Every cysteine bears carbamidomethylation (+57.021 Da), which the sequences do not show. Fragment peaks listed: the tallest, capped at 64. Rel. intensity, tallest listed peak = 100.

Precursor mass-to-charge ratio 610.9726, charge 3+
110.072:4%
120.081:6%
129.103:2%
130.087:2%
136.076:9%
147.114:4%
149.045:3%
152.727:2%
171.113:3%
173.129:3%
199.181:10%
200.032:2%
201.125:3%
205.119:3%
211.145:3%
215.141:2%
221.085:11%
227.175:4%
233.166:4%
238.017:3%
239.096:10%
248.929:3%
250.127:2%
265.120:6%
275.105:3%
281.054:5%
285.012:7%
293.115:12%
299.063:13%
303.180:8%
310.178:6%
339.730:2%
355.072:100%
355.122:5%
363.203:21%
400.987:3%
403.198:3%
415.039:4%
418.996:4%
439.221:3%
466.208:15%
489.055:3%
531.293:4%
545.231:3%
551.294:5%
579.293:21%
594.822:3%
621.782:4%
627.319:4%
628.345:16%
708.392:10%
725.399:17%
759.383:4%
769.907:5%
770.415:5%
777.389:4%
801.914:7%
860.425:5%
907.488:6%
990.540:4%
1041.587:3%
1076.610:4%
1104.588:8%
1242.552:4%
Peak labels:
110.072: imm(H)
129.103: y1-H2O
130.087: y1-NH3
136.076: imm(Y)
147.114: y1
310.178: y2
439.221: y3
466.208: b4
551.294: a5
579.293: b5
708.392: y6
759.383: b7-H2O
777.389: b7
860.425: b8-CH4SO
907.488: y8
Suggested sequence: HNDVIPTM[Oxidation]AQGVIEYK
Reliability: 99%
Chemical formula: C80H127N21O26S | Calculated monoisotopic mass: 1829.8982 Da | Mass error: -1.2 ppm | Protein match: [Pyruvate dehydrogenase (acetyl-transferring)] kinase isozyme 1, mitochondrial (PDK1, Q15118) | Residues whose order the peaks leave open: H1-V4, P6-T7, A9-Q10, G11-I13

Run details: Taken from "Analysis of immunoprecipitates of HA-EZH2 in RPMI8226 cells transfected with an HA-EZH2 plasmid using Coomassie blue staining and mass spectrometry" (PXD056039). The origin of the sample is Homo sapiens. Sample details: strain: RPMI8226; material: myeloma cell line immunoprecipitate; genotype: transfected with HA-EZH2 plasmid; treatment: anti-HA immunoprecipitation (bait HA-EZH2); extract: anti-HA immunoprecipitate, SDS-PAGE gel band, trypsin digest. Protease: trypsin. MS instrument: LTQ Orbitrap | fragmentation: HCD.